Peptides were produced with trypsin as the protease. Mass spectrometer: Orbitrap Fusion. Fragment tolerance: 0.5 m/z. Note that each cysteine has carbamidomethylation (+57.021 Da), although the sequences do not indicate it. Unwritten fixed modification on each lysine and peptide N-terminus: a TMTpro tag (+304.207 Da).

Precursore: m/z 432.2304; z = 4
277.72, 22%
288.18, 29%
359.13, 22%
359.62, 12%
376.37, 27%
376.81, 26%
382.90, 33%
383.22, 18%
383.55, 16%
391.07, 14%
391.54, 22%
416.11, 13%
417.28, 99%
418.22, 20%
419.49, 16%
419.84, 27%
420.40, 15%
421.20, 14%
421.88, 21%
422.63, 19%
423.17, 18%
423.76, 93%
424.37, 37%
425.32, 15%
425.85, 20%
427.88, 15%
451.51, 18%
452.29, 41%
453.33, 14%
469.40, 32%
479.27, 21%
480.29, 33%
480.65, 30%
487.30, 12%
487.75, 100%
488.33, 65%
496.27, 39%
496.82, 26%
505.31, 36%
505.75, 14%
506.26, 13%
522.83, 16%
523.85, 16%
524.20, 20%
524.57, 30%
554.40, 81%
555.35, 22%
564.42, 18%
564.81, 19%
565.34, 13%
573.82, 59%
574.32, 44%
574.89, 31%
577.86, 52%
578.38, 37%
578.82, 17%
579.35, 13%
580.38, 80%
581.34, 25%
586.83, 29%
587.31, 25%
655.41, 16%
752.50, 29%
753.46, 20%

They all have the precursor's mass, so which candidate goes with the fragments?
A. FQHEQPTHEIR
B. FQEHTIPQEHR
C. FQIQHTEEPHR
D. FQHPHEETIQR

Candidate A. For the b and y ions, the match counts are 18 for A, 7 for B, 6 for C and 9 for D.

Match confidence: very strong
Fragment annotation: 288.18: y_2 | 417.28: y_3 | 554.40: y_4 | 752.50: y_6 | 376.81: y_6^2 | 505.31: y_8^2 | 573.82: y_9^2 | 382.90: y_9^3 | 452.29: b_1 | 580.38: b_2 | 423.76: b_4^2 | 487.75: b_5^2 | 586.83: b_7^2 | 424.37: a_1 | 655.41: y_5 or b_8^2 | 418.22: y_3+i | 453.33: b_1+i | 555.35: y_4+i | 581.34: b_2+i